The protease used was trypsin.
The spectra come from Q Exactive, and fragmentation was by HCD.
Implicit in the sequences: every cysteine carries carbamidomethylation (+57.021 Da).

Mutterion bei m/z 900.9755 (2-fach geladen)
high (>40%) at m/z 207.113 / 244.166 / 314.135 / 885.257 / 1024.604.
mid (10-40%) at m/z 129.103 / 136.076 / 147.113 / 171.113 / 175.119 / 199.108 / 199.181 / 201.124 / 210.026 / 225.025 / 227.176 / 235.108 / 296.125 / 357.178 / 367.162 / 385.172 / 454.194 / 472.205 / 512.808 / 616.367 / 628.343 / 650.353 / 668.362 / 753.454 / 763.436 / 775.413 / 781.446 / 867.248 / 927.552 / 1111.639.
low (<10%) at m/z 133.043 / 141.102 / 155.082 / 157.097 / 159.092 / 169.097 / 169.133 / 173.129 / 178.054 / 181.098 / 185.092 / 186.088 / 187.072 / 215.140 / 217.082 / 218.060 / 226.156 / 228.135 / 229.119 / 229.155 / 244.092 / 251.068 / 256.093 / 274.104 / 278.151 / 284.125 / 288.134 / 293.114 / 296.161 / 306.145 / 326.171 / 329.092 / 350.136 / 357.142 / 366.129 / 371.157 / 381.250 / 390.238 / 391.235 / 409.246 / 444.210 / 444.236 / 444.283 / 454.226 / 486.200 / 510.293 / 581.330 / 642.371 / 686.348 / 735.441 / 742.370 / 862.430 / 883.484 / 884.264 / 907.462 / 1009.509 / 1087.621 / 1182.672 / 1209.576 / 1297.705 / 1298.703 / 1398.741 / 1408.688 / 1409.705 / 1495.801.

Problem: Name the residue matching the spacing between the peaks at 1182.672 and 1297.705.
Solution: The spacing comes out at 115.033. That corresponds to aspartate (D), residue mass 115.027.

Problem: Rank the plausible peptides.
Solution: SFAPTDASPPTLTASLPK [near certain]

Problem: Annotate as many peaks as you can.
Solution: 129.103 -> y1-H2O, 147.113 -> y1, 207.113 -> a2, 226.156 -> y2-H2O, 235.108 -> b2, 244.166 -> y2, 256.093 -> internal DAS-H2O, 274.104 -> internal DAS, 278.151 -> a3, 288.134 -> b3-H2O, 296.125 -> internal PTD-H2O, 296.161 -> internal PPT, 306.145 -> b3, 314.135 -> internal PTD, 371.157 -> internal DASP, 385.172 -> internal APTD, 409.246 -> internal PPTL, 444.283 -> y4, 472.205 -> internal PTDAS, 510.293 -> internal PPTLT, 512.808 -> y10++, 581.330 -> internal PPTLTA, 616.367 -> y6, 775.413 -> y16-NH3++, 927.552 -> y9, 1024.604 -> y10, 1111.639 -> y11, 1182.672 -> y12, 1297.705 -> y13, 1298.703 -> y13 M+1, 1398.741 -> y14, 1495.801 -> y15

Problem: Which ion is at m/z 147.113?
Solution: The peak at m/z 147.113 is y1: the last residue (K), charge 1+.

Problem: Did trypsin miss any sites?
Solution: Zero.

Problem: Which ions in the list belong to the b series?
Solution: b2 and b3.

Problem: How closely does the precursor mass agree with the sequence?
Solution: The error is +3.3 ppm relative to the theoretical m/z of 900.9725.